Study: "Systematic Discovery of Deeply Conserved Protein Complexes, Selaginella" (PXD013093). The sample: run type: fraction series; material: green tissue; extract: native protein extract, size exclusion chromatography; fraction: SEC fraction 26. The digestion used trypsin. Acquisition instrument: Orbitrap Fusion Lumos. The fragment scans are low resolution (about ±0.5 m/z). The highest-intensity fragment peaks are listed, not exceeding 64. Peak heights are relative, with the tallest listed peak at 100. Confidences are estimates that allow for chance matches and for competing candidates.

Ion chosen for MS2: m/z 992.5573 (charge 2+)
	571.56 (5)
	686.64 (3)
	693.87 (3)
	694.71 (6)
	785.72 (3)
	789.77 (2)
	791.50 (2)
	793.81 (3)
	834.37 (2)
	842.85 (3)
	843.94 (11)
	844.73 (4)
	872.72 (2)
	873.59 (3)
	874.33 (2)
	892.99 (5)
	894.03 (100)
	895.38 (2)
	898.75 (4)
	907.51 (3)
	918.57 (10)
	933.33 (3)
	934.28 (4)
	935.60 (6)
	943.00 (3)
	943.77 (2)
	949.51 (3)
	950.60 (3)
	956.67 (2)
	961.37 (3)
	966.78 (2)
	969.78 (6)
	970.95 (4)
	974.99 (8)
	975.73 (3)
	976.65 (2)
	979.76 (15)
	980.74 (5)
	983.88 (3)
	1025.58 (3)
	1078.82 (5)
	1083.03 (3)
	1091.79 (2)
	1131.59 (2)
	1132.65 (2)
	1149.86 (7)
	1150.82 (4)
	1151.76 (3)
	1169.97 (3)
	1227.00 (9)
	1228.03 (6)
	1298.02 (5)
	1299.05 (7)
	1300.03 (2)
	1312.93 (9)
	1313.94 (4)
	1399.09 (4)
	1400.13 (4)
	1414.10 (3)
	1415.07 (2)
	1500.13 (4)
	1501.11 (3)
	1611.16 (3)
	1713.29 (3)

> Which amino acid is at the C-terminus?
Residue: arginine (R).

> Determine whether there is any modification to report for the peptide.
No, none to report.

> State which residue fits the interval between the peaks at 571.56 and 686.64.
Observed difference: 115.08. Matching residue: aspartate (D). Residue mass: 115.03.

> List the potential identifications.
#1 DKLQTTAGSLALVDSIVPR - high, 99%

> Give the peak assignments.
m/z 571.56: y5
m/z 686.64: y6
m/z 785.72: y7
m/z 898.75: y8
m/z 969.78: y9
m/z 970.95: y9 M+1
m/z 983.88: prec-H2O++
m/z 1083.03: y10
m/z 1169.97: y11
m/z 1227.00: y12
m/z 1228.03: y12 M+1
m/z 1298.02: y13
m/z 1299.05: b13
m/z 1300.03: b13 M+1
m/z 1399.09: y14
m/z 1400.13: y14 M+1
m/z 1414.10: b14
m/z 1415.07: b14 M+1
m/z 1500.13: y15
m/z 1611.16: y16-NH3
m/z 1713.29: b17